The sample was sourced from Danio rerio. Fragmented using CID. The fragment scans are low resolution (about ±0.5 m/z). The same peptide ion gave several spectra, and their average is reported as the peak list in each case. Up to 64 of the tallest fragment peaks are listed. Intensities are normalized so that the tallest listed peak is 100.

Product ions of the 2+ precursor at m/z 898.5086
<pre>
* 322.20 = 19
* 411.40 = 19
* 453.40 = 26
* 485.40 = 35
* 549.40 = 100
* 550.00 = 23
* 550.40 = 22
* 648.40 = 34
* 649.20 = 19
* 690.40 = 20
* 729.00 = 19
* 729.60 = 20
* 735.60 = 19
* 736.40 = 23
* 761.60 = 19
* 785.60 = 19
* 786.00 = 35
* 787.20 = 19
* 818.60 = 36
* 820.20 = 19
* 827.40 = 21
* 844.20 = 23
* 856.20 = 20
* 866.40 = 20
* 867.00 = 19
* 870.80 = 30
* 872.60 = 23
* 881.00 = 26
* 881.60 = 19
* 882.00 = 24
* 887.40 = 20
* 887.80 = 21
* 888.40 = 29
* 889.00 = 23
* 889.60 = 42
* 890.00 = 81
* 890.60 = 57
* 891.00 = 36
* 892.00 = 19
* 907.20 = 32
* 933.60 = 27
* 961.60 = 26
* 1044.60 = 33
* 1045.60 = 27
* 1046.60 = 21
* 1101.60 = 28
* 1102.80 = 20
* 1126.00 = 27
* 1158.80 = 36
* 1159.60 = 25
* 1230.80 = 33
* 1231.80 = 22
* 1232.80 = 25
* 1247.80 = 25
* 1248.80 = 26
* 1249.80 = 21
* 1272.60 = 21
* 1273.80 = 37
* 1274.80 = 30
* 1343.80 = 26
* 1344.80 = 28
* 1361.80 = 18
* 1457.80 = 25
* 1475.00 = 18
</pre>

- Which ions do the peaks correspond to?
  322.20 is y2 +M(ox)R; 549.40 is y4 +NI; 648.40 is y5 +V; 761.60 is y6 +L; 818.60 is y7 +G; 1044.60 is y9 +PE; 1101.60 is y10 +G; 1158.80 is y11 +G; 1272.60 is y12 +N; 1343.80 is y13 +A; 729.00 is y14^2 +L; 785.60 is y15^2 +I; 453.40 is b4; 1247.80 is b13; 1361.80 is b14 +N; 1475.00 is b15 +I; 735.60 is b8-NH3; 961.60 is b10-NH3; 1230.80 is b13-NH3; 1344.80 is b14-NH3; 890.00 is parent-H2O^2; 1045.60 is y9 isotope; 1231.80 is b13-NH3 isotope

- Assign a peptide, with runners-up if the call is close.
  LIILANGGPEGLVNIM(ox)R [99%]

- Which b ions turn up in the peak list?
  b4, b13, b14 and b15.

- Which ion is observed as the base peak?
  Ion y4 is the peak at m/z 549.40: the last 4 residues (NIMR), charge 1+.

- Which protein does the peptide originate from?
  Junction plakoglobin a (jupa, Q9PVF7), residues 293 to 309.